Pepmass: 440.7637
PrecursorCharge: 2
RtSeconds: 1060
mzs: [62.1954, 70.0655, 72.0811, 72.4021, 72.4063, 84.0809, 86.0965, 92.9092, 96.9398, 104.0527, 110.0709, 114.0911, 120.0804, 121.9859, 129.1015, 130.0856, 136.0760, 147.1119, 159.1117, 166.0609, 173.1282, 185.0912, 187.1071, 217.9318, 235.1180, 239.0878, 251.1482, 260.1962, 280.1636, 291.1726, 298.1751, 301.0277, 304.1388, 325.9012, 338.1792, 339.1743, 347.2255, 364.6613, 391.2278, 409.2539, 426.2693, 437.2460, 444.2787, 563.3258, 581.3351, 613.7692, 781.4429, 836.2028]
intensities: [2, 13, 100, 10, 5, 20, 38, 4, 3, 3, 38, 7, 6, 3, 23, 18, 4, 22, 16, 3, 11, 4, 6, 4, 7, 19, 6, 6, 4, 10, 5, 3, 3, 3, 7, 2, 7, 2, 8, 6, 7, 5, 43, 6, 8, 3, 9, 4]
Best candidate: VSLHPSIK, probability 0.99
Modified residues: none | Calculated mass: 879.5178 Da | Error: -5.6 ppm | Share of listed intensity explained: 81% | Backbone bonds with an ion: 7 of 7 | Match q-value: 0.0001 | From protein: Proteasome-associated ATPase (arc, A0A0K2GG68) | Protein's organism: Nitrospira moscoviensis | Residues whose order the peaks leave open: none
Assignments: 147.1119 -> y1, 260.1962 -> y2, 347.2255 -> y3, 444.2787 -> y4, 581.3351 -> y5, 291.1726 -> y5^2, 781.4429 -> y7, 391.2278 -> y7^2, 187.1071 -> b2, 437.2460 -> b4, 129.1015 -> y1-H2O, 130.0856 -> y1-NH3, 426.2693 -> y4-H2O, 563.3258 -> y5-H2O, 159.1117 -> a2, 409.2539 -> a4, 185.0912 -> PS internal, 235.1180 -> HP internal, 251.1482 -> LH internal, 280.1636 -> PSI-H2O internal, 298.1751 -> PSI internal, 338.1792 -> SLH internal, 70.0655 -> imm. P, 72.0811 -> imm. V, 84.0809 -> imm. K-NH3, 86.0965 -> imm. L/I, 110.0709 -> imm. H

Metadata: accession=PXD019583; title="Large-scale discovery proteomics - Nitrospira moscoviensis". Sample: Nitrospira moscoviensis. Recorded for this sample: run type: fraction series; strain: M-1; genome: NZ_CP011801.1; material: cells; medium: NOB mineral salts medium with nitrite; setting: membrane bioreactor, steady state; extract: soluble protein fraction, high pH reversed-phase fractionated; fraction: high pH fraction 4. Enzymatic digestion was performed using trypsin. Spectra were acquired on Q Exactive.